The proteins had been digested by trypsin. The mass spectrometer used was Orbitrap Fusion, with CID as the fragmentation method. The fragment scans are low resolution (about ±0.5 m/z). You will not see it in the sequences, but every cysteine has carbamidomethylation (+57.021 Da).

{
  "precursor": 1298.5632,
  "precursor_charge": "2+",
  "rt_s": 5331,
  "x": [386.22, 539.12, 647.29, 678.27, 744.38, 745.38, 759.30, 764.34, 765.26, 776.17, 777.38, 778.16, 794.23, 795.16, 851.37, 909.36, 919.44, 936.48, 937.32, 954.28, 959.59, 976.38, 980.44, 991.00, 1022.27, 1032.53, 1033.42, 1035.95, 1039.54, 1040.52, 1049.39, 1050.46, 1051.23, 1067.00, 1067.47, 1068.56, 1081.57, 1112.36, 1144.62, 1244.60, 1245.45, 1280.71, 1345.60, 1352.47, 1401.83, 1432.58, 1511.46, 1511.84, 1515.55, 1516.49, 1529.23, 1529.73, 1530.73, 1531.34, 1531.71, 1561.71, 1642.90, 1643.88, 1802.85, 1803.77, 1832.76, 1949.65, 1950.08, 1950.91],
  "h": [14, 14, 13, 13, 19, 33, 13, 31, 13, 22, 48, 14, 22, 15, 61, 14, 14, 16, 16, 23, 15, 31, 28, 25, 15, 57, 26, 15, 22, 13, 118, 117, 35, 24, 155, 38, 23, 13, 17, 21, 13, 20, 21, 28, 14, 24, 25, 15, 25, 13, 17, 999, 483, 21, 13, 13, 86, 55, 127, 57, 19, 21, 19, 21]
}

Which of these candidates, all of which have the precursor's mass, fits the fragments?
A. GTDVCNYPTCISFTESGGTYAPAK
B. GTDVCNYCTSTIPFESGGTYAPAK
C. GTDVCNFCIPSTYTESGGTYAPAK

Option C. The b and y ion matches total 12 for A, 9 for B and 21 for C.

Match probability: 99%
Annotation: 1529.73 -> y15 | 1530.73 -> y15 13C | 1067.47 -> b9 | 1802.85 -> y17 | 1049.39 -> b9-H2O | 1642.90 -> y16 | 851.37 -> y9 | 1032.53 -> y19++ | 1803.77 -> y17 13C | 1643.88 -> y16 13C | 777.38 -> b7-NH3 | 1068.56 -> b9 13C | 764.34 -> y8 | 1352.47 -> b12 | 980.44 -> y10 | 1515.55 -> b13 | 1432.58 -> y14 | 954.28 -> b8 | 1081.57 -> y11 | 776.17 -> b7-H2O | 794.23 -> b7 | 1244.60 -> y12 | 1345.60 -> y13 | 386.22 -> y4 | 1516.49 -> b13 13C | 765.26 -> y8 13C | 1245.45 -> y12 13C